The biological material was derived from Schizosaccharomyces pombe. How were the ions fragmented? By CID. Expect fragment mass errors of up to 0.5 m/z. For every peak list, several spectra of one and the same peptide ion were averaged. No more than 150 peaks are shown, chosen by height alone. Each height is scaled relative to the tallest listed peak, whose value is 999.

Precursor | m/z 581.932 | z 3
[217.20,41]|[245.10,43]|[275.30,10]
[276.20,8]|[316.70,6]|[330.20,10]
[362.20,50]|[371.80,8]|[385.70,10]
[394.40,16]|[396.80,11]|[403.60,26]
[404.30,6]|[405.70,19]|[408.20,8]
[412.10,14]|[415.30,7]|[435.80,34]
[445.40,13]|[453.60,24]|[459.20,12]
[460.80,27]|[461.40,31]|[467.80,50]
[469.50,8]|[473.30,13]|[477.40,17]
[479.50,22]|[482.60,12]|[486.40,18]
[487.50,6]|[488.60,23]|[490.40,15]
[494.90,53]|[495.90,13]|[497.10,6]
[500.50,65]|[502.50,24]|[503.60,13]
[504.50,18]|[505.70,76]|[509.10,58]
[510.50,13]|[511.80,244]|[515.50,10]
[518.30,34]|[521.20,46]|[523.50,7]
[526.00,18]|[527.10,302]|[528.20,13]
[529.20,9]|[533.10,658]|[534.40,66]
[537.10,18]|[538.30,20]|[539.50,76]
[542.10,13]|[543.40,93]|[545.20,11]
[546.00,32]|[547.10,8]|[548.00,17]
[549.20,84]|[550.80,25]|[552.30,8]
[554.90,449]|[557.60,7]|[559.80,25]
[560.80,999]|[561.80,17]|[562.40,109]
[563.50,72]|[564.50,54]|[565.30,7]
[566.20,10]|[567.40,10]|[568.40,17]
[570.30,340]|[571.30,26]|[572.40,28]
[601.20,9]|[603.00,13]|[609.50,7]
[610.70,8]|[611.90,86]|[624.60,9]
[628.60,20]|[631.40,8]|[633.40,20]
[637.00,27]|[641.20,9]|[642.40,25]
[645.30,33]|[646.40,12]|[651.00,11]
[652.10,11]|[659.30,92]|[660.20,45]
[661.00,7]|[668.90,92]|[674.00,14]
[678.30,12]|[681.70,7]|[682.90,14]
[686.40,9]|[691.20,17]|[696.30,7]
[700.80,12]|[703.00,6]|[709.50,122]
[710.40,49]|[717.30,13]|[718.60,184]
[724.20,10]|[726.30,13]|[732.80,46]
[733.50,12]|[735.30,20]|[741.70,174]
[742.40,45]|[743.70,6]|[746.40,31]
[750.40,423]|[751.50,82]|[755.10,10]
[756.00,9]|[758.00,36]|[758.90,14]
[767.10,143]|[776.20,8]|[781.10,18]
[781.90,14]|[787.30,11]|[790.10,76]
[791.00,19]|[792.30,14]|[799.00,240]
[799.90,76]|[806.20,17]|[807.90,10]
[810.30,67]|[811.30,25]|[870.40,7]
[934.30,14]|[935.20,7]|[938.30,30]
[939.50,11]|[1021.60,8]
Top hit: FPYNHM[Oxidation]QTM[Oxidation]TVSGAK (secure, 99%)
Monoisotopic mass: 1742.7756 Da | Bonds covered: 10 of 14 | Source protein: DNA-directed RNA polymerase I subunit rpa1 (rpa1, P15398) | Organism: Schizosaccharomyces pombe
Peaks accounted for: 362.20: y4, 562.40: y6 +TV, 709.50: y7 +M[Oxidation], 810.30: y8 +T, 543.40: y10++ +M[Oxidation]Q, 611.90: y11++ +H, 668.90: y12++ +N, 750.40: y13++ +Y, 799.00: y14++ +P, 533.10: y14+++, 245.10: b2 +FP, 659.30: b5 +YNH, 467.80: b7++ +M[Oxidation]Q, 518.30: b8++ +T, 735.30: b12++, 217.20: a2, 741.70: y13-H2O++ or y13-NH3++, 660.20: b5 iso1, 710.40: y7 iso1, 811.30: y8 iso1